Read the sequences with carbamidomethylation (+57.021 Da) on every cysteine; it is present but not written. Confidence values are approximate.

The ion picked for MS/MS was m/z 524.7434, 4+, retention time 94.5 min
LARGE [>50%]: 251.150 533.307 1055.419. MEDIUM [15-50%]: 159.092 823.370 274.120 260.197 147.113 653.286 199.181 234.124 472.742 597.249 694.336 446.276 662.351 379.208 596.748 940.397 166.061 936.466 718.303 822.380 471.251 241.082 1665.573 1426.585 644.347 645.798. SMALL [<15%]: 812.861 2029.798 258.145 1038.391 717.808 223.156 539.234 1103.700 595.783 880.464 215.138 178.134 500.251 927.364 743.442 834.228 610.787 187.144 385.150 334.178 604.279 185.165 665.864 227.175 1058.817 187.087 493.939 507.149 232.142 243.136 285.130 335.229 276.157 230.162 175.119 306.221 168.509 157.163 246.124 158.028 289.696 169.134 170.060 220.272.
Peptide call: LHQFFRDMDDEESWIK
Match confidence: 99%
Elemental formula: C94H134N24O29S
Mass error: -1.2 ppm
Intensity explained: 35%
Organism: Mus musculus
Neutral mass: 2094.944 Da
Order taken from the database: L1-H2, F4-D7, M8-D10
Peak labels:
147.113  y1 +K
260.197  y2 +I
446.276  y3 +W
533.307  y4 +S
662.351  y5 +E
251.150  b2 +LH
379.208  b3 +Q
472.742  b7++
653.286  b10++ +MDD
717.808  b11++ +E
644.347  y5-H2O
223.156  a2
159.092  imm W
718.303  b11++ isotope

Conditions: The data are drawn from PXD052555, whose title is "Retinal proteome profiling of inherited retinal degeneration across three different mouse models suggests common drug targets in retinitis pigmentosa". Taxonomy: Mus musculus. Conditions of this sample: material: retina; genotype: Pde6b rd10 homozygous; health: retinitis pigmentosa model; time: postnatal day 38; setting: dark rearing to postnatal day 28, then cyclic light rearing for 9 days; sex: male. Proteins were proteolysed with trypsin. Spectra were recorded on Q Exactive using HCD fragmentation.